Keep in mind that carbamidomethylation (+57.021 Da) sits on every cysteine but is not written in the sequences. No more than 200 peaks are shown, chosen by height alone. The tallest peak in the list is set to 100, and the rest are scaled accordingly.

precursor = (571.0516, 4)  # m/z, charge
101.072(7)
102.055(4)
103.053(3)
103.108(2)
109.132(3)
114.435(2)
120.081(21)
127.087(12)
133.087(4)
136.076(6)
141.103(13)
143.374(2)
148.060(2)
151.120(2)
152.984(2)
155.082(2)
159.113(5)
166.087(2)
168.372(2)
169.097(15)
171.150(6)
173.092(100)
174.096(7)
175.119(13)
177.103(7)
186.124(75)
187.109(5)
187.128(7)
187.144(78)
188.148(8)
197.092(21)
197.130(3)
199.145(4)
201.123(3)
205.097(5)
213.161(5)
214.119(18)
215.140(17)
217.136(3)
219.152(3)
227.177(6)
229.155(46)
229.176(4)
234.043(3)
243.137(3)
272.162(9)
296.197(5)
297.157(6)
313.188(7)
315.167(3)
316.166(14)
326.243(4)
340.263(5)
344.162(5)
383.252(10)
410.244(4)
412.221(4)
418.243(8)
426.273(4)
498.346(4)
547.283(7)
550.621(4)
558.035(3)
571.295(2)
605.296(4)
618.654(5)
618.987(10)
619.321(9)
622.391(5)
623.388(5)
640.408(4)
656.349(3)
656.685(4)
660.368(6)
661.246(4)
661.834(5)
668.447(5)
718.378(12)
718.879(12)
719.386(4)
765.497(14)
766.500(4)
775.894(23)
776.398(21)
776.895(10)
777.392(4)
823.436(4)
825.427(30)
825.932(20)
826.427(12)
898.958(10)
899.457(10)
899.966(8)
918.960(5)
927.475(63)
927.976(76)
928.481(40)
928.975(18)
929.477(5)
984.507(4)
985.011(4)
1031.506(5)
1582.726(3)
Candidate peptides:
- NVTLGFVDLLRDDYIEKDR: 0.99
Precursor mass error: +1.0 ppm
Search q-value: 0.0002
Observed mass: 2280.177 Da
Order taken from the database: N1-V2, R11-D13, K17-D18
Annotation:
175.119  y1
418.243  y3
547.283  y4
660.368  y5
823.436  y6
412.221  y6++
605.296  y9++
661.834  y10++
718.378  y11++
775.894  y12++
825.427  y13++
550.621  y13+++
898.958  y14++
927.475  y15++
618.654  y15+++
656.349  y16+++
214.119  b2
315.167  b3
918.960  y15-NH3++
197.092  b2-NH3
297.157  b3-H2O
410.244  b4-H2O
186.124  a2
177.103  int(GF-CO)
187.144  int(TL-CO)
197.130  int(TL-H2O)
201.123  int(VT)
205.097  int(GF)
215.140  int(TL)
227.177  int(LL)
272.162  int(TLG)
102.055  immonium E
120.081  immonium F
136.076  immonium Y
187.128  a2 isotope
188.148  int(TL-CO) isotope
618.987  y15+++ isotope
619.321  y15+++ 2nd isotope
656.685  y16+++ isotope
718.879  y11++ isotope
719.386  y11++ 2nd isotope
776.398  y12++ isotope
776.895  y12++ 2nd isotope
777.392  y12++ 3rd isotope
825.932  y13++ isotope
826.427  y13++ 2nd isotope
899.457  y14++ isotope
899.966  y14++ 2nd isotope
927.976  y15++ isotope
928.481  y15++ 2nd isotope
928.975  y15++ 3rd isotope

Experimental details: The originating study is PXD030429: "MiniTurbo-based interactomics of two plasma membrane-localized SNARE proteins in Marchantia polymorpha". Species: Marchantia polymorpha. The digest was prepared with trypsin. The peptide ions were fragmented by HCD; the mass spectrometer was Q Exactive.